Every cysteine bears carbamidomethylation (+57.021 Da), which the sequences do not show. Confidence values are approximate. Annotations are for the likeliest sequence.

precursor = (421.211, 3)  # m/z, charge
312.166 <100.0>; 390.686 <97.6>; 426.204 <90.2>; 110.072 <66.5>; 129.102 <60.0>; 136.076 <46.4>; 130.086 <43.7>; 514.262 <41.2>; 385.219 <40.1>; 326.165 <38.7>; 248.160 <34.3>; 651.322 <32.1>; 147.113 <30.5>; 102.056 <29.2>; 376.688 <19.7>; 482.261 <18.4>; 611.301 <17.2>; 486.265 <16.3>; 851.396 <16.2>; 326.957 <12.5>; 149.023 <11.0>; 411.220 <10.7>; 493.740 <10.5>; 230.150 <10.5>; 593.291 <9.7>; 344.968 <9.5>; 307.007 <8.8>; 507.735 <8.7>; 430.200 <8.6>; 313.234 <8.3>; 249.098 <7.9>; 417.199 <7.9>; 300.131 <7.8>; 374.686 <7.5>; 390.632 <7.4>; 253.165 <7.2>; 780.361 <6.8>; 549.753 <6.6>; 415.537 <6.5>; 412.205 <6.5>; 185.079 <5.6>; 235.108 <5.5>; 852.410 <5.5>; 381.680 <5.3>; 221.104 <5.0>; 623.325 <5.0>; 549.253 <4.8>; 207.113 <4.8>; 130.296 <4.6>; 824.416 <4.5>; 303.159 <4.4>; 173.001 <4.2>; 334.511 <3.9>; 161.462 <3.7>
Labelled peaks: y1 +K (147.113), y2 +T (248.160), y3 +Y (411.220), y4 +A (482.261), y5 +E (611.301), y6(2+) +H (374.686), b3 +IRD (385.219), b4 +E (514.262), b5 +H (651.322), b5(2+) (326.165), b6 +E (780.361), b6(2+) (390.686), b7 +A (851.396), b7(2+) (426.204), b8(2+) +Y (507.735), y1-H2O (129.102), y1-NH3 (130.086), y2-H2O (230.150), y5-H2O (593.291), y7-H2O(2+) (430.200), b2-NH3 (253.165), b6-H2O(2+) (381.680), b7-H2O(2+) (417.199), b9-H2O(2+) (549.253), b9-NH3(2+) (549.753), a4 (486.265), a5 (623.325), precursor-NH3(3+) (415.537), internal AY-CO (207.113), internal AY (235.108), E immonium (102.056), H immonium (110.072), Y immonium (136.076)
First choice: IRDEHEAYTK [0.99]
Mods: none | Protein match: Rieske [2Fe-2S] oxygenase (BATR1942_02845, A0ABM5LUR7) | Protein positions: 144-153 | Organism: Bacillus atrophaeus | Measured neutral mass: 1260.611 Da | Order taken from the database: I1-D3

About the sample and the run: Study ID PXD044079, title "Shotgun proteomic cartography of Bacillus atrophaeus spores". The biological source of the sample is Bacillus atrophaeus ATCC 9372. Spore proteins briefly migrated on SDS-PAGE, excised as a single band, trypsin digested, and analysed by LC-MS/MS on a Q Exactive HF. Conditions of this sample: strain: ATCC 9372; material: spores; extract: SDS-PAGE single band, trypsin digest. Digestion was done with trypsin. Instrument = Q Exactive HF.